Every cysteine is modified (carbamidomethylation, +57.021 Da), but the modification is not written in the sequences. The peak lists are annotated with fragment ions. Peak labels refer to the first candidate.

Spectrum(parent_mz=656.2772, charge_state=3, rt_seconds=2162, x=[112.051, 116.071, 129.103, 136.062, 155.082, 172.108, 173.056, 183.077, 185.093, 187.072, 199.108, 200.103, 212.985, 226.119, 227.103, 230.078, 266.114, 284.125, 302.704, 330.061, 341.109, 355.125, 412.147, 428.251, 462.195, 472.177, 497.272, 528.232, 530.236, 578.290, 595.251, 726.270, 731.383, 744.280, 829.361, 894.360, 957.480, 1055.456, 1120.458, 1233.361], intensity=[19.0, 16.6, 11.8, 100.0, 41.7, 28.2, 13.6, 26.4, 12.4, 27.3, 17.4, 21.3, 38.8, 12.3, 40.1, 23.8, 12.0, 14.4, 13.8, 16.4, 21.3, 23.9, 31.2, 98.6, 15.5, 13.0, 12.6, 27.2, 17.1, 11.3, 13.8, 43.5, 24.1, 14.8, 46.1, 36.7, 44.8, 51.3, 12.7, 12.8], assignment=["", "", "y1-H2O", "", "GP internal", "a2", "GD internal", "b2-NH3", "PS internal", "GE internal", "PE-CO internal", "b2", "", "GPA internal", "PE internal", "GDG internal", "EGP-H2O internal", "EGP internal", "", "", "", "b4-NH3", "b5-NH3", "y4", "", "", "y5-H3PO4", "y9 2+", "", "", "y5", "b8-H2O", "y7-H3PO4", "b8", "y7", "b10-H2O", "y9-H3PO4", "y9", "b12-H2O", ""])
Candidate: QAGDGEEGPAPEPHS[Phospho]PPSK - 0.90
Modified residues: phosphorylation on S15
Molecular formula: C79H120N23O34P
Precursor error: -0.4 ppm
Matched intensity: 73%
Protein's organism: Homo sapiens
Specificity: one end was not made by the enzyme

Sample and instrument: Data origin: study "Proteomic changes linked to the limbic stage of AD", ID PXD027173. The sample under study is from Homo sapiens. Experimental condition: material: brain tissue, CA1 field of hippocampus; clinical group: Alzheimer's disease (Braak stage III-IV); extract: Fe(III)-IMAC phosphopeptide enrichment. The proteins were cleaved with trypsin. For these measurements the instrument was Q Exactive HF and fragmentation was done by HCD.